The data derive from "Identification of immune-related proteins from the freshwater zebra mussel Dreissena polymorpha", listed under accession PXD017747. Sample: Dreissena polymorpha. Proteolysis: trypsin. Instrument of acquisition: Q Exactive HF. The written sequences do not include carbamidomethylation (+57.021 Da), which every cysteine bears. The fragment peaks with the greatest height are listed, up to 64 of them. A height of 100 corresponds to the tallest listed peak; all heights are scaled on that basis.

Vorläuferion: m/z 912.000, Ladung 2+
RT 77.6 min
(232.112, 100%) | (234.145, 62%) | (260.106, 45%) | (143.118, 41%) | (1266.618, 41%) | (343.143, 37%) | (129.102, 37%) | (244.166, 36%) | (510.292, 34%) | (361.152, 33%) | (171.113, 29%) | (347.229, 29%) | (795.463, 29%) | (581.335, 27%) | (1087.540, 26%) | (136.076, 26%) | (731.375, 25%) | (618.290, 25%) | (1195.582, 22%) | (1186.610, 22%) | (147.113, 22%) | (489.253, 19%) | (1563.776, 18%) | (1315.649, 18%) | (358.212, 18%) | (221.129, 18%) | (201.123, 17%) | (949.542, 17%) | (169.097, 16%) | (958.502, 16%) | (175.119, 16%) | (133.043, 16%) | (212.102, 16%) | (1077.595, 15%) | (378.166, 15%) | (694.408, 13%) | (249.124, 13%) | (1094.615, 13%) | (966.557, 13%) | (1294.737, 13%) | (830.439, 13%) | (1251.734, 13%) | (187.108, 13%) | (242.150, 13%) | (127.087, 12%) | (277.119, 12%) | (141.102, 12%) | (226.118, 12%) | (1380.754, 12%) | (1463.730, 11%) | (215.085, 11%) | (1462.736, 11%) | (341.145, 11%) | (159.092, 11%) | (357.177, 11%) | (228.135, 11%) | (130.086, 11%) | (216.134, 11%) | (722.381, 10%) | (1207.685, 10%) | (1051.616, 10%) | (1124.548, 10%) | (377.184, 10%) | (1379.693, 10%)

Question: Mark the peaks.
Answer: y(1) 147.113; y(2) 234.145; y(3) 347.229; y(4) 510.292; y(5) 581.335; y(6) 694.408; y(7) 795.463; y(9) 1051.616; y(11) 1251.734; b(2) 171.113; b(3) 242.150; y(1)-H2O 129.102; y(1)-NH3 130.086; y(2)-H2O 216.134; b(16)-NH3(2+) 830.439; a(2) 143.118; internal-QKT 358.212; immonium Y 136.076

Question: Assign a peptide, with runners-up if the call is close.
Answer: GLANTDSLQKTLAYISK (0.99)

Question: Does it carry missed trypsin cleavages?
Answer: missed=1; after K10.

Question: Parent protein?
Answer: NTR domain-containing protein (DPMN_153652, A0A9D4FQB4), residues 156 to 172.